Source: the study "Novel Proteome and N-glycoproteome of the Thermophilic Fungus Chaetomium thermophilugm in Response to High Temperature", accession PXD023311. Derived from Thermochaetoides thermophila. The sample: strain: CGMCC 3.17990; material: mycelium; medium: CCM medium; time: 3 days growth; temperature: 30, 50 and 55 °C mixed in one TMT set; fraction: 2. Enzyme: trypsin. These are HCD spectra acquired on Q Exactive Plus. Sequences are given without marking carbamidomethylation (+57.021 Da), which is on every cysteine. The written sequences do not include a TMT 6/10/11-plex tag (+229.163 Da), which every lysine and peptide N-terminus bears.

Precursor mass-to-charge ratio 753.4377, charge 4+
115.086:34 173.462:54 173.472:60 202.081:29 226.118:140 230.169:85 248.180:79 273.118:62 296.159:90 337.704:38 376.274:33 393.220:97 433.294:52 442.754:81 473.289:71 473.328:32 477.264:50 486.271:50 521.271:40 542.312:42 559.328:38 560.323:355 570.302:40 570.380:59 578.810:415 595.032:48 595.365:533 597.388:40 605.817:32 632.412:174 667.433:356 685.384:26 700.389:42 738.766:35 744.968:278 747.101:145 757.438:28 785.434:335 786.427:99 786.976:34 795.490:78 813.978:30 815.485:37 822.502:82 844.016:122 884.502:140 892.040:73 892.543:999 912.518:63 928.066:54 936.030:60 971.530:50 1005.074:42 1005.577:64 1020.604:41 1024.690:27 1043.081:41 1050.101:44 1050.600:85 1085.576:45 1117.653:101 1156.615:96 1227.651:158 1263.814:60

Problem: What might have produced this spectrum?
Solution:
1) ATASPQVSNAAPPTPQPAAKPPPK [near certain]

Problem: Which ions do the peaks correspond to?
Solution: {"y13++": 892.543, "y13+++": 595.365, "y4+": 667.433, "b4+": 560.323, "b6+": 785.434, "y10++": 744.968, "y8++": 632.412, "b11+": 1227.651, "internal PQ": 226.118, "b7+": 884.502, "y12++": 844.016, "b10+": 1156.615, "internal PPT": 296.159, "intact tag": 230.169, "internal PQPAAK": 822.502, "y11++": 795.490, "b3+": 473.289, "internal SNA": 273.118, "y8+": 1263.814, "y3+": 570.380, "y14++": 928.066, "b8+": 971.530, "b9+": 1085.576, "b4-H2O+": 542.312, "y16++": 1020.604, "internal PAAK": 597.388, "internal PPTPQ": 521.271, "y11-NH3++": 786.976, "y1+": 376.274, "y2+": 473.328, "internal SN": 202.081, "a6+": 757.438, "y5+": 1024.690}

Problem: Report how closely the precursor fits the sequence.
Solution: The theoretical m/z is 753.4378, which gives an error of -0.1 ppm.